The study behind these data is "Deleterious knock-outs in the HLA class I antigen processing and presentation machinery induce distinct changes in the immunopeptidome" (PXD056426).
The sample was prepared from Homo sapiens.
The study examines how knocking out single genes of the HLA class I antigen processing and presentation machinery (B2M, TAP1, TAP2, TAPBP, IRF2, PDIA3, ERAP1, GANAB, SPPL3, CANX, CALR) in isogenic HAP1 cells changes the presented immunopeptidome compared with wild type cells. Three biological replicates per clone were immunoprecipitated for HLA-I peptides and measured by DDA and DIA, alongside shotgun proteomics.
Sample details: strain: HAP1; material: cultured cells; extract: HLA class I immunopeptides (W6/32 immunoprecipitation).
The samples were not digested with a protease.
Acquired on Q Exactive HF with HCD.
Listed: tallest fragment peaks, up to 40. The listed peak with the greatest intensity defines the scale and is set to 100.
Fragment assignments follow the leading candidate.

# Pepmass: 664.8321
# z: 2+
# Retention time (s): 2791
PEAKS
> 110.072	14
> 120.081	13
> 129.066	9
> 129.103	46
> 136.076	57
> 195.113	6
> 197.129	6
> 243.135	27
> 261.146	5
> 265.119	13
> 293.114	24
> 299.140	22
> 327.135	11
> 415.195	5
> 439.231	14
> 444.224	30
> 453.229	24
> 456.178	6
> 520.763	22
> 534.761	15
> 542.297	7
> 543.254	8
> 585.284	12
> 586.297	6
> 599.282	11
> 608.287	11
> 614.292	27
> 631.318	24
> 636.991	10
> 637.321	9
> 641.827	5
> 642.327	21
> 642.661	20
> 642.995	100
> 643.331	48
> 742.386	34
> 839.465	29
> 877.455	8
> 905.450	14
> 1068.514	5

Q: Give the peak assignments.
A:
y2 261.15
b3 415.20
b4 543.25
b5 614.29
b6 742.39
b7 905.45
b7(2+) 453.23
b8 1068.51
b8(2+) 534.76
b9(2+) 599.28
y2-H2O 243.14
b7-H2O(2+) 444.22
a5 586.30
a7 877.46
YYE internal 456.18
Imm-Y 136.08

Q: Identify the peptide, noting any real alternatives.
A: REEQAKYYEL
Probability correct: 99%
Alternatives: none

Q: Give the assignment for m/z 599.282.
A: The identity of the m/z 599.282 peak is b9(2+): the first 9 residues (REEQAKYYE), charge 2+.

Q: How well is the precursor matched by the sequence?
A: Expected m/z 664.8277; deviation +6.6 ppm.